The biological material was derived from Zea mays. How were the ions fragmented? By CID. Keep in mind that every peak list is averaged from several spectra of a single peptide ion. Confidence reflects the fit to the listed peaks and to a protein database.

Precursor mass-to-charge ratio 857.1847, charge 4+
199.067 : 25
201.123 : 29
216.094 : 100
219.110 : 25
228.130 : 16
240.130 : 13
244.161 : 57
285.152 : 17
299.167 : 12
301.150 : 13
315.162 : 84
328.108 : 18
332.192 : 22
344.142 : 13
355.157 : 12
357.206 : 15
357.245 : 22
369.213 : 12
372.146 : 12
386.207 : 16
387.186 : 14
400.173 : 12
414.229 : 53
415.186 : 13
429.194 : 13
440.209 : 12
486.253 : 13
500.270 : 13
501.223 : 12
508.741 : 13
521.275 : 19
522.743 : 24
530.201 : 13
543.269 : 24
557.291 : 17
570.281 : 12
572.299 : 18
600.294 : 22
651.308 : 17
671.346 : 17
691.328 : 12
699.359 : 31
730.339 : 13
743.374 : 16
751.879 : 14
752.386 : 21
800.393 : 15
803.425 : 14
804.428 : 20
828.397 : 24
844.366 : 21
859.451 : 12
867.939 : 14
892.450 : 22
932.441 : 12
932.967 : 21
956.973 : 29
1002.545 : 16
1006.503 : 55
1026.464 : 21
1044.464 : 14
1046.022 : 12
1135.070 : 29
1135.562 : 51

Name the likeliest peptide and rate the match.
SQVVEGVEDTLGSIVEAIDQGVKDEDQLDLPK
Confidence: 0.99

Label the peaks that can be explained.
{"b2-17": 199.07, "internal-SI": 201.12, "b2": 216.09, "y4-17^2": 228.13, "y2": 244.16, "internal-QGV": 285.15, "b3": 315.16, "internal-VED": 344.14, "y6^2": 357.21, "y3": 357.25, "internal-DTLG": 387.19, "internal-DQGV": 400.17, "b4": 414.23, "internal-EAID": 429.19, "b5": 543.27, "a6": 572.30, "b6": 600.29, "y18^3": 671.35, "b7": 699.36, "y14^2": 800.39, "b8": 828.40, "y16^2": 892.45, "y17^2": 956.97, "y18^2": 1006.50, "b10-18": 1026.46, "b10": 1044.46, "y21^2": 1135.07, "y21^2+i": 1135.56}

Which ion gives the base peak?
That peak, m/z 216.094, is b2: the first 2 residues (SQ), charge 1+.